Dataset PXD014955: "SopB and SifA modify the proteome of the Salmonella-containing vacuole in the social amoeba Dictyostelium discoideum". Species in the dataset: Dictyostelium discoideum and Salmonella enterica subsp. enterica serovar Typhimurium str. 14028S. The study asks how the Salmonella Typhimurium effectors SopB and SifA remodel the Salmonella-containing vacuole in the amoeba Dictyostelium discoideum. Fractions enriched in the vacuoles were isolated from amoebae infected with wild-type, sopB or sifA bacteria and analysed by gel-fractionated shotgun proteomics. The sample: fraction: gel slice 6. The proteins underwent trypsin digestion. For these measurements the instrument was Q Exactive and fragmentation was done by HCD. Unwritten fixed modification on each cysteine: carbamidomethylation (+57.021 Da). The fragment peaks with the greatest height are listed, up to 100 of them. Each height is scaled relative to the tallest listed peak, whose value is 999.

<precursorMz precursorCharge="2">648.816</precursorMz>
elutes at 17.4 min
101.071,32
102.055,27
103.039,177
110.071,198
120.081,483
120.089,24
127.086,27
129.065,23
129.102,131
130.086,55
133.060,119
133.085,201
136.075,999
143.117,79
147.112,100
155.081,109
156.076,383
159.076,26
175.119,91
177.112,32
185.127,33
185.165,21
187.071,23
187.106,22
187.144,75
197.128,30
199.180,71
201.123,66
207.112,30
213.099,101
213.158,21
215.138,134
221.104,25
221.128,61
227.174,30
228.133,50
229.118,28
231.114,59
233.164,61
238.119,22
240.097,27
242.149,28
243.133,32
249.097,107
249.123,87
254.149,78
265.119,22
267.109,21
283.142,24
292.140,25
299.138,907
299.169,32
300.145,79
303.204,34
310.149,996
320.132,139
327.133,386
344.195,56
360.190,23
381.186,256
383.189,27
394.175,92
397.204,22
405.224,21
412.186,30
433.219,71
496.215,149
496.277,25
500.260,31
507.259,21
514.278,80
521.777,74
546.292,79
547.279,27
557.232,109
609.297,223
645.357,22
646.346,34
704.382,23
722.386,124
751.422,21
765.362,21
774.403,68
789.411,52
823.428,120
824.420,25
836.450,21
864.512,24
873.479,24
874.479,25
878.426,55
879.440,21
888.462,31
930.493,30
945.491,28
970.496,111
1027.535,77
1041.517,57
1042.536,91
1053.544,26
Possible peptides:
1. YYFTIIDAPGH | secure
Modifications: none; Molecular formula: C63H85N13O17; Precursor neutral mass: 1295.617 Da
Fragment ions: 156.08 [y1+], 213.10 [y2+], 310.15 [y3+], 381.19 [y4+], 496.22 [y5+], 609.30 [y6+], 722.39 [y7+], 823.43 [y8+], 970.50 [y9+], 327.13 [b2+], 292.14 [y3-H2O+], 557.23 [b4-H2O+], 299.14 [a2+], 127.09 [PG-CO internal], 155.08 [PG internal], 159.08 [DA-CO internal], 187.07 [DA internal], 187.14 [TI-CO internal], 197.13 [TI-H2O internal], 199.18 [II-CO internal], 201.12 [ID-CO internal], 215.14 [TI internal], 221.13 [FT-CO internal], 227.17 [II internal], 229.12 [ID internal], 231.11 [FT-H2O internal], 249.12 [FT internal], 394.18 [YFT-H2O internal], 397.20 [IDAP internal], 412.19 [YFT internal], 110.07 [imm(H)], 120.08 [imm(F)], 136.08 [imm(Y)]